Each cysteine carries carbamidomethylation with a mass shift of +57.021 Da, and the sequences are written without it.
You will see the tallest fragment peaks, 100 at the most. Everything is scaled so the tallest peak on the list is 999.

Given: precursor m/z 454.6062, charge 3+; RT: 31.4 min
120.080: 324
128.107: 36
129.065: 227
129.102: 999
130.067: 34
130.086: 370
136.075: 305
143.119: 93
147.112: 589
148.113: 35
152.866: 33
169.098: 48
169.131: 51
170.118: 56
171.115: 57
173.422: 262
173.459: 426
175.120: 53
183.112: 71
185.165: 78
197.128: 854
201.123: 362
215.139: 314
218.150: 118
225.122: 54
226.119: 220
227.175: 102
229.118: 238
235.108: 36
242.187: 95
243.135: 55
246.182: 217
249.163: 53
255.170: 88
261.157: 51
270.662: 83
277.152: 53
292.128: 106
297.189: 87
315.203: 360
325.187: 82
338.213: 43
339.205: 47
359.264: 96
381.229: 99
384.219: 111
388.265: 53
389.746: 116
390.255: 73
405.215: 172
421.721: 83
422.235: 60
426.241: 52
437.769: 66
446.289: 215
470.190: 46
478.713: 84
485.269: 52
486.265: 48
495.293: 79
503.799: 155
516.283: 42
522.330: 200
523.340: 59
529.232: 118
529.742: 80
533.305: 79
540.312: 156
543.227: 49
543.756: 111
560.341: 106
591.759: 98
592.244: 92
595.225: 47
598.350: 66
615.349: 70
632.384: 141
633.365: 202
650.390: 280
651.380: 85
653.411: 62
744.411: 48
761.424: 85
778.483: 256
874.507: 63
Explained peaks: y1 147.11 | y2 246.18 | y3 359.26 | y4 522.33 | y5 650.39 | y6 778.48 | y6^2 389.75 | y7^2 446.29 | y8^2 503.80 | y9^2 560.34 | b2 243.14 | y1-H2O 129.10 | y1-NH3 130.09 | y5-NH3 633.37 | y6-NH3^2 381.23 | y7-NH3^2 437.77 | y8-NH3^2 495.29 | b2-H2O 225.12 | b3-H2O 338.21 | a2 215.14 | QYL internal 405.22 | DLKQ internal 485.27 | LKQY internal 533.31 | Imm-Y 136.08
Peptide call: EILDLKQYLVK
Probability correct: 99%
Other contenders: n/a
Modified residues: none | Formula: C64H108N14O18 | Monoisotopic mass: 1360.7966 Da | Mass error: +0.1 ppm | Explained intensity: 42% | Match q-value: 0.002 | Observed mass: 1360.797 Da

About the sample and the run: Species: Fusobacterium nucleatum subsp. nucleatum ATCC 23726. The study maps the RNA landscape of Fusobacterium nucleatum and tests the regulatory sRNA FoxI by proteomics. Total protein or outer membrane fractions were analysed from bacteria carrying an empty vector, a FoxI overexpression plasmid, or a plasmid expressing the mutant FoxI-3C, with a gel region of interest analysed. Experimental condition: strain: ATCC 23726. Protease used: trypsin. These are HCD spectra acquired on Orbitrap Fusion.